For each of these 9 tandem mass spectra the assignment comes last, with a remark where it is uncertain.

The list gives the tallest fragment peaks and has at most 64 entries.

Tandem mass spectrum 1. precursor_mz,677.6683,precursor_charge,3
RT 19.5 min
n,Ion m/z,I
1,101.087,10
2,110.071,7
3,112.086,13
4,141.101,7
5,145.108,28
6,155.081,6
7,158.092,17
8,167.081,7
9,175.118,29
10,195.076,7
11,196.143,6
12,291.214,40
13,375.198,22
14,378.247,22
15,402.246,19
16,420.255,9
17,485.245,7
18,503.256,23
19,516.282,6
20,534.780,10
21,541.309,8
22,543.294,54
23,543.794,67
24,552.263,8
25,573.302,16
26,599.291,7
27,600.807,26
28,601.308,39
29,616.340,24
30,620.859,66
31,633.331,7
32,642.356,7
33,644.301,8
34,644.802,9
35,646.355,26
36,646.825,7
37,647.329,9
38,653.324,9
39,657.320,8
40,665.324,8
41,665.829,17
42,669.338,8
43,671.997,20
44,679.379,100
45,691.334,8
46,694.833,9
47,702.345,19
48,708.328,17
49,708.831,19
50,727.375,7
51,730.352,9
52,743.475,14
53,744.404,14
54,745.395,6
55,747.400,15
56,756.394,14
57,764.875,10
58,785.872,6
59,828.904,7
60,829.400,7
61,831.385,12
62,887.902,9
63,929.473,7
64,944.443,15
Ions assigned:
m/z 175.118: y1 +R
m/z 375.198: y3 +AE
m/z 503.256: y4 +Q
m/z 616.340: y5 +L
m/z 744.404: y6 +Q
m/z 929.473: y8 +GQ
m/z 543.294: y9(2+) +R
m/z 600.807: y10(2+) +D
m/z 665.324: y11(2+) +E
m/z 573.302: b3 +[+144.1021]-LEE[+57.0215]
m/z 702.345: b4 +E
m/z 831.385: b5 +E
m/z 644.301: b9(2+)
m/z 708.328: b10(2+) +Q
m/z 764.875: b11(2+) +L
m/z 828.904: b12(2+) +Q
m/z 158.092: y1-NH3
m/z 485.245: y4-H2O
m/z 727.375: y6-NH3
m/z 534.780: y9-NH3(2+)
m/z 671.997: prec-NH3(3+)
m/z 112.086: imm(R-NH3)
m/z 145.108: tag ion
m/z 543.794: y9(2+) iso1
m/z 601.308: y10(2+) iso1
m/z 644.802: b9(2+) iso1
m/z 708.831: b10(2+) iso1
m/z 829.400: b12(2+) iso1
Putative peptide: [+144.1021]-LEE[+57.0215]EEDRGQQLQAER
Estimated confidence: very low, 30%
Other possibilities: [+144.1021]-LE[+57.0215]EEEDRGQQLQAER (very low, 30%); [+144.1021]-LEEE[+57.0215]EDRGQQLQAER (very low, 10%)
Too few site-determining ions to place the modification firmly.
Precursor neutral mass: 2029.983 Da

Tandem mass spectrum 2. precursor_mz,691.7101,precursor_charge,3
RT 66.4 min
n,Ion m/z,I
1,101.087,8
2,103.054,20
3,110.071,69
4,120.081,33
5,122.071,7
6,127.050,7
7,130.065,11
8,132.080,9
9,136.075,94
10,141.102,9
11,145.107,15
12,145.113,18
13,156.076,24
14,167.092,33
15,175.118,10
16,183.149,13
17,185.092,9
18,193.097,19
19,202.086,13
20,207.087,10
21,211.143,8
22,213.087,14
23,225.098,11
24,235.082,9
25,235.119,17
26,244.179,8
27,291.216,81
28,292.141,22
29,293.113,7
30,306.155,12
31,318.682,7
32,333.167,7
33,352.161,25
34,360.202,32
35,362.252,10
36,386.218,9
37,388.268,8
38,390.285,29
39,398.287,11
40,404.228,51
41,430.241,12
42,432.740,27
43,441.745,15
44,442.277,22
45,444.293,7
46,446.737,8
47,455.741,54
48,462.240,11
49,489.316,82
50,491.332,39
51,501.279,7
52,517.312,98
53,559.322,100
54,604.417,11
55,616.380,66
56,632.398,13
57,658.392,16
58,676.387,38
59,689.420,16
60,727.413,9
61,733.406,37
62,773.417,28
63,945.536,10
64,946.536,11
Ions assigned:
m/z 291.216: y1 +K[+144.1021]
m/z 390.285: y2 +V
m/z 491.332: y3 +T
m/z 604.417: y4 +L
m/z 945.536: y7 +PDE
m/z 244.179: b1 +[+144.1021]-V
m/z 444.293: b3 +SL
m/z 559.322: b4 +D
m/z 658.392: b5 +V
m/z 773.417: b6 +N[+0.9840]
m/z 455.741: b7(2+) +H
m/z 446.737: b7-H2O(2+)
m/z 352.161: int. VN[+0.9840]H
m/z 110.071: imm(H)
m/z 120.081: imm(F)
m/z 946.536: y7 iso1
Putative peptide: [+144.1021]-VSLDVN[+0.9840]HFAPDELTVK[+144.1021]
Estimated confidence: very high, 99%
PTMs: an iTRAQ 4-plex tag on the N-terminus, deamidation on N6 and an iTRAQ 4-plex tag on K16
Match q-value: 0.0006
Precursor neutral mass: 2072.108 Da

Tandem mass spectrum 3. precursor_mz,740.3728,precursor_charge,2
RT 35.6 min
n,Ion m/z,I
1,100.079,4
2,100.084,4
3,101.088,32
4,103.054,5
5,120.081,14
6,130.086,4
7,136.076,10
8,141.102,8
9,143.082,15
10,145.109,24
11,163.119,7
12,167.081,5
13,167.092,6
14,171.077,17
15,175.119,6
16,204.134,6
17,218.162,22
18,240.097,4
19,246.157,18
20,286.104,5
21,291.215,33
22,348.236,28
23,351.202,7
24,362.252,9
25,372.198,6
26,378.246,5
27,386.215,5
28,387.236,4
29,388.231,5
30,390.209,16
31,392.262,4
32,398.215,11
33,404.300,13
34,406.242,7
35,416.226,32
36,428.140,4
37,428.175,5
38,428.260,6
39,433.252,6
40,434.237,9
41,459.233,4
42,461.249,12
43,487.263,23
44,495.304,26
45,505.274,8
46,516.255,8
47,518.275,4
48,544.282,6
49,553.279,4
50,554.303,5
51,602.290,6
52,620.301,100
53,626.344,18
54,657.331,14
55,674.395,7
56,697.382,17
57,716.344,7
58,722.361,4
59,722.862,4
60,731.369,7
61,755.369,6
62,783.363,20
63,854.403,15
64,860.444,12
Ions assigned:
m/z 291.215: y1 +K[+144.1021]
m/z 626.344: y3 +M[+57.0215]F
m/z 697.382: y4 +A
m/z 860.444: y5 +Y
m/z 246.157: b1 +[+144.1021]-T
m/z 434.237: b3 +ST
m/z 505.274: b4 +A
m/z 620.301: b5 +D
m/z 783.363: b6 +Y
m/z 854.403: b7 +A
m/z 416.226: b3-H2O
m/z 487.263: b4-H2O
m/z 602.290: b5-H2O
m/z 218.162: a1
m/z 406.242: a3
m/z 755.369: a6
m/z 731.369: prec-H2O(2+)
m/z 120.081: imm(F)
m/z 136.076: imm(Y)
m/z 145.109: tag ion
Putative peptide: [+144.1021]-TSTADYAM[+57.0215]FK[+144.1021]
Estimated confidence: very low, 25%
Precursor neutral mass: 1478.731 Da

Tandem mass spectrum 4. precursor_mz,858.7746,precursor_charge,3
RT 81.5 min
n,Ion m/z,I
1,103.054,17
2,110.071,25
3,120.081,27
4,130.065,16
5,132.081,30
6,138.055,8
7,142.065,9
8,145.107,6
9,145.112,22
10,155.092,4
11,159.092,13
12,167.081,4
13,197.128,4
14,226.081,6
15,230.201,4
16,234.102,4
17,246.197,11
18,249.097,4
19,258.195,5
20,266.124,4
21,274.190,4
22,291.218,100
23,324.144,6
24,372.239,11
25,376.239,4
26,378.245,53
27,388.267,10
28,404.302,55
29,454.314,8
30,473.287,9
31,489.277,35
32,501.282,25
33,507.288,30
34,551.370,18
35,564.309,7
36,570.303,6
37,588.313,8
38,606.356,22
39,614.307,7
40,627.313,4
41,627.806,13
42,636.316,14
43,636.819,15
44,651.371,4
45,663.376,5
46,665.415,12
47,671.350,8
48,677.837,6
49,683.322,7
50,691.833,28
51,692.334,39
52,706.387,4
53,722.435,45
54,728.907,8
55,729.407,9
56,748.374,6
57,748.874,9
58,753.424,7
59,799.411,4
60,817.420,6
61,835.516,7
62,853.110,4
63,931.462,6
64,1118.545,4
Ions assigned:
m/z 291.218: y1 +K[+144.1021]
m/z 404.302: y2 +I
m/z 551.370: y3 +F
m/z 665.415: y4 +N
m/z 722.435: y5 +G
m/z 835.516: y6 +I
m/z 729.407: y11(2+)
m/z 258.195: b1 +[+144.1021]-I
m/z 372.239: b2 +N
m/z 501.282: b3 +E
m/z 588.313: b4 +S
m/z 817.420: b6 +TQ
m/z 931.462: b7 +N
m/z 627.806: b9(2+) +WH
m/z 691.833: b10(2+) +Q
m/z 748.374: b11(2+) +L
m/z 274.190: y1-NH3
m/z 570.303: b4-H2O
m/z 671.350: b5-H2O
m/z 799.411: b6-H2O
m/z 683.322: b10-NH3(2+)
m/z 230.201: a1
m/z 473.287: a3
m/z 853.110: prec-NH3(3+)
m/z 266.124: int. HQ
m/z 110.071: imm(H)
m/z 120.081: imm(F)
m/z 159.092: imm(W)
m/z 692.334: b10(2+) iso1
m/z 748.874: b11(2+) iso1
Putative peptide: [+144.1021]-INESTQNWHQLEN[+0.9840]IGNFIK[+144.1021]
Estimated confidence: low, 45%
Other possibilities: [+144.1021]-INESTQNWHQ[+0.9840]LENIGNFIK[+144.1021] (very low, 30%); [+144.1021]-INESTQNWHQLENIGNFIK[+144.1021] isolated at M+1 (very low, 15%)
Precursor neutral mass: 2573.302 Da

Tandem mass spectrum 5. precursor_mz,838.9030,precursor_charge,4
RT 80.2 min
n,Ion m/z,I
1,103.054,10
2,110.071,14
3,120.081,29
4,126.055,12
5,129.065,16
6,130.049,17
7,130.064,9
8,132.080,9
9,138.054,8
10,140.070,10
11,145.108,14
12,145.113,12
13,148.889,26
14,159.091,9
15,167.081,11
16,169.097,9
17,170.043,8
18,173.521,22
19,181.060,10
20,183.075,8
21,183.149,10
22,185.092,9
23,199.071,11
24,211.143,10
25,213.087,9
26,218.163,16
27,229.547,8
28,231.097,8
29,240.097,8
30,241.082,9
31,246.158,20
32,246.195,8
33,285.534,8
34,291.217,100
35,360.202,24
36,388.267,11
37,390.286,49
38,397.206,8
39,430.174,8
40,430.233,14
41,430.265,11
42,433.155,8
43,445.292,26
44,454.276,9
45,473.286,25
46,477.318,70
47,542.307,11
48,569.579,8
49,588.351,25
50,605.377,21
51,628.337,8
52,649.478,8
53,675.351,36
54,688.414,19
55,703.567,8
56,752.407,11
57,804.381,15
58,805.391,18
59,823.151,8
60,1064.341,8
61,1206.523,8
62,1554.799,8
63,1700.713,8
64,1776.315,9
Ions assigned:
m/z 291.217: y1 +K[+144.1021]
m/z 390.286: y2 +V
m/z 477.318: y3 +S
m/z 605.377: y4 +Q
m/z 752.407: y5 +M[+15.9949]
m/z 246.158: b1 +[+144.1021]-T
m/z 360.202: b2 +N
m/z 473.286: b3 +I
m/z 675.351: b5 +SD
m/z 804.381: b6 +E
m/z 588.351: y4-NH3
m/z 688.414: y5-CH4SO
m/z 542.307: b4-H2O
m/z 218.163: a1
m/z 445.292: a3
m/z 213.087: int. TE-H2O
m/z 231.097: int. TE
m/z 110.071: imm(H)
m/z 805.391: b6 iso1
Putative peptide: [+144.1021]-TNISDEESEQATEMLVHN[+0.9840]AQNLM[+15.9949]QSVK[+144.1021] isolated at M+1
Estimated confidence: very low, 30%
Other possibilities: [+144.1021]-TNISDEESEQATEMLVHNAQN[+0.9840]LM[+15.9949]QSVK[+144.1021] isolated at M+1 (very low, 30%); [+144.1021]-TNISDEESEQ[+0.9840]ATEMLVHNAQNLM[+15.9949]QSVK[+144.1021] isolated at M+1 (very low, 10%); [+144.1021]-TNISDEESEQATEMLVHNAQNLM[+15.9949]QSVK[+144.1021] isolated at M+2 (very low, 10%)
Deamidation and a 13C precursor both add about 1 Da.
Precursor neutral mass: 3351.583 Da (M+1 peak)

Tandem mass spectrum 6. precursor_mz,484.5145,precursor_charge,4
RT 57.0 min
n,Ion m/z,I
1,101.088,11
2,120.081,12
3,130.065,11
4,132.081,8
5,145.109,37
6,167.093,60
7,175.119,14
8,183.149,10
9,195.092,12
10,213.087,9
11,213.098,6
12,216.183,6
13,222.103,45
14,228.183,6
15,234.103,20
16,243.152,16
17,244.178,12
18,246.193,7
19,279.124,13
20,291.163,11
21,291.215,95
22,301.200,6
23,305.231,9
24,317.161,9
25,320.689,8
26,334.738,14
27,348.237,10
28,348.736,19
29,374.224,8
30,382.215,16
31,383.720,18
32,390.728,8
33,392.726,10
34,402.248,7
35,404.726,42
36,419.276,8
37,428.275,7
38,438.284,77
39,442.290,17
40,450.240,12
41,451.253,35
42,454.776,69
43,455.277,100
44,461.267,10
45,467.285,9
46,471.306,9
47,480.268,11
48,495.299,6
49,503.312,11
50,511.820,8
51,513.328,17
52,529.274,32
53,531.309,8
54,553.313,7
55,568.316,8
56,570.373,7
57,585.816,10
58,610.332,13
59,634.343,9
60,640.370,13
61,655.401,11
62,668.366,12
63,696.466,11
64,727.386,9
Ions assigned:
m/z 291.215: y1 +K[+144.1021]
m/z 243.152: y2(2+) +H[+57.0215]
m/z 655.401: y4 +GL
m/z 392.726: y5(2+) +E
m/z 450.240: y6(2+) +D
m/z 529.274: y8(2+) +SA
m/z 585.816: y9(2+) +L
m/z 634.343: y10(2+) +P
m/z 244.178: b1 +[+144.1021]-V
m/z 531.309: b3 +TW
m/z 668.366: b4 +H
m/z 467.285: y2-H2O
m/z 383.720: y5-H2O(2+)
m/z 216.183: a1
m/z 503.312: a3
m/z 640.370: a4
m/z 145.109: tag ion
Putative peptide: [+144.1021]-VTWHPLSADEGLH[+57.0215]K[+144.1021]
Estimated confidence: moderate, 75%
Precursor neutral mass: 1934.029 Da

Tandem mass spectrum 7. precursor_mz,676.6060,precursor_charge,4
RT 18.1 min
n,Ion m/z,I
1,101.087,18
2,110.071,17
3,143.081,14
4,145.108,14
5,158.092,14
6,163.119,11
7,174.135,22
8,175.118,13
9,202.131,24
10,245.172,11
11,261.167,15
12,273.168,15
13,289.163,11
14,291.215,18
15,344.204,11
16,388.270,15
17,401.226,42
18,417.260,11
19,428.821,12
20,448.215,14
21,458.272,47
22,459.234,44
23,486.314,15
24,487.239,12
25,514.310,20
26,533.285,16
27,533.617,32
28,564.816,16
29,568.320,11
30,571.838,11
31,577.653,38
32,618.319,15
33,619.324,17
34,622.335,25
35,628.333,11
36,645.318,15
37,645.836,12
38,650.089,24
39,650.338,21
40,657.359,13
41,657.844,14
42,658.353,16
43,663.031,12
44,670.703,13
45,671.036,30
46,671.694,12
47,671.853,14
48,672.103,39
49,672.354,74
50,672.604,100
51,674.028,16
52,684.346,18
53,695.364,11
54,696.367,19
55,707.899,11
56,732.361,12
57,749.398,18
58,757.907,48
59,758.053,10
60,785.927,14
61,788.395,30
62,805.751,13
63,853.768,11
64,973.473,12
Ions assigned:
m/z 175.118: y1 +R
m/z 448.215: y4 +SGE
m/z 618.319: y6 +GL
m/z 732.361: y7 +N
m/z 973.473: y10 +P[+15.9949]GA
m/z 487.239: y10(2+)
m/z 695.364: y13(2+) +SGK[+144.1021]
m/z 788.395: y15(2+) +GE
m/z 805.751: y22(3+)
m/z 202.131: b1 +[+144.1021]-G
m/z 289.163: b2 +S
m/z 459.234: b4 +P[+15.9949]G
m/z 564.816: b9(2+)
m/z 657.844: b11(2+) +GE
m/z 577.653: b14(3+) +SGK[+144.1021]
m/z 158.092: y1-NH3
m/z 174.135: a1
m/z 261.167: a2
m/z 672.103: prec-H2O(4+)
m/z 672.354: prec-NH3(4+)
m/z 417.260: int. SGK[+144.1021]
m/z 486.314: int. GVK[+144.1021]G
m/z 514.310: int. K[+144.1021]P[+15.9949]GA
m/z 145.108: tag ion
m/z 672.604: prec-NH3(4+) iso1
Putative peptide: [+144.1021]-GSP[+15.9949]GP[+15.9949]QGVK[+144.1021]GESGK[+144.1021]P[+15.9949]GANGLSGER
Estimated confidence: low, 40%
Precursor neutral mass: 2702.395 Da

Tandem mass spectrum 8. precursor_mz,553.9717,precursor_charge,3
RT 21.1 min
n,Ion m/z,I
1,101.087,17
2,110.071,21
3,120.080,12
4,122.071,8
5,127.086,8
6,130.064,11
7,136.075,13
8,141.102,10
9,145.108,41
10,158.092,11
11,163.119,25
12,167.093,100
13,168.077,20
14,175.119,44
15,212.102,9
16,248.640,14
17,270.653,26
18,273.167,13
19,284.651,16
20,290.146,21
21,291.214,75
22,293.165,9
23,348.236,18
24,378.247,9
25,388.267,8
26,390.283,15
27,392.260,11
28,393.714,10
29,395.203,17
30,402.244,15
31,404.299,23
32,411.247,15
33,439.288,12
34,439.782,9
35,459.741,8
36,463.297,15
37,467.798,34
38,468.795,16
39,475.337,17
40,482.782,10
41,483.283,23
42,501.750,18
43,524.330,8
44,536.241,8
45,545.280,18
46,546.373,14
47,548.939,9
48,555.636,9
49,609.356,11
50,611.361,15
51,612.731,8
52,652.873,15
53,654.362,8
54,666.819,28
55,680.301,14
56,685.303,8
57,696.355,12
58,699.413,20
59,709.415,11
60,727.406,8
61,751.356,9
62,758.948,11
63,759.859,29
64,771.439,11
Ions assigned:
m/z 175.119: y1 +R
m/z 699.413: y6
m/z 482.782: y9(2+) +PPA
m/z 273.167: b1 +[+144.1021]-Q
m/z 284.651: b3(2+) +TH[+57.0215]
m/z 696.355: b4 +Q
m/z 158.092: y1-NH3
m/z 110.071: imm(H)
m/z 145.108: tag ion
Putative peptide: [+144.1021]-QTH[+57.0215]QPPAPNSLIR
Estimated confidence: low, 40%
Precursor neutral mass: 1658.893 Da

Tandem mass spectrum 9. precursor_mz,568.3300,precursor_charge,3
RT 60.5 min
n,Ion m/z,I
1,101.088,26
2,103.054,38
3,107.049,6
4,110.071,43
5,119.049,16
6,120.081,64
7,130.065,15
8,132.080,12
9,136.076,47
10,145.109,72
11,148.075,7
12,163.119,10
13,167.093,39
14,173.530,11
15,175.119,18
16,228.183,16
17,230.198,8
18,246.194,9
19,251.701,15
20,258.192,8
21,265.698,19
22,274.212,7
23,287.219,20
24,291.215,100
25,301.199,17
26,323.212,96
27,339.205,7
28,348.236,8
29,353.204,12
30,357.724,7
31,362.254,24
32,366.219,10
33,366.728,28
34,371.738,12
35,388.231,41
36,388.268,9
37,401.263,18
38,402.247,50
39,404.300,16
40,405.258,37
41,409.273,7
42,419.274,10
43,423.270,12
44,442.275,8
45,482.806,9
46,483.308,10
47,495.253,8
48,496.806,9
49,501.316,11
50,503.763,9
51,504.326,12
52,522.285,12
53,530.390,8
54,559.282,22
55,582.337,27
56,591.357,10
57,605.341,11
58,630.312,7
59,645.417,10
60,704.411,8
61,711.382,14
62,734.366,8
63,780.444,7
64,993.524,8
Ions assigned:
m/z 291.215: y1 +K[+144.1021]
m/z 419.274: y2 +Q
m/z 582.337: y3 +Y
m/z 711.382: y4 +E
m/z 258.192: b1 +[+144.1021]-L
m/z 530.390: b2 +K[+144.1021]
m/z 265.698: b2(2+)
m/z 645.417: b3 +N[+0.9840]
m/z 323.212: b3(2+)
m/z 366.728: b4(2+) +S
m/z 423.270: b5(2+) +L
m/z 496.806: b6(2+) +F
m/z 401.263: y2-H2O
m/z 402.247: y2-NH3
m/z 357.724: b4-H2O(2+)
m/z 230.198: a1
m/z 388.231: int. K[+144.1021]N[+0.9840]
m/z 120.081: imm(F)
m/z 136.076: imm(Y)
m/z 145.109: tag ion
Putative peptide: [+144.1021]-LK[+144.1021]N[+0.9840]SLFEYQK[+144.1021]
Estimated confidence: very high, 99%
PTMs: an iTRAQ 4-plex tag on the N-terminus, an iTRAQ 4-plex tag on K2, deamidation on N3 and an iTRAQ 4-plex tag on K10
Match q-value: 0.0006
Precursor neutral mass: 1701.968 Da

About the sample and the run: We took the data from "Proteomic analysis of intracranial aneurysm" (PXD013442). Sample: Homo sapiens. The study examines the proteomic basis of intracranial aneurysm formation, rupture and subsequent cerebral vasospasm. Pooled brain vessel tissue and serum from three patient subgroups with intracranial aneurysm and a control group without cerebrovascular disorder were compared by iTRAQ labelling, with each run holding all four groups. Sample conditions: material: brain vessel tissue; groups in itraq mix: control and three intracranial aneurysm subgroups (pooled). The proteins underwent trypsin digestion. Measured on LTQ Orbitrap (HCD).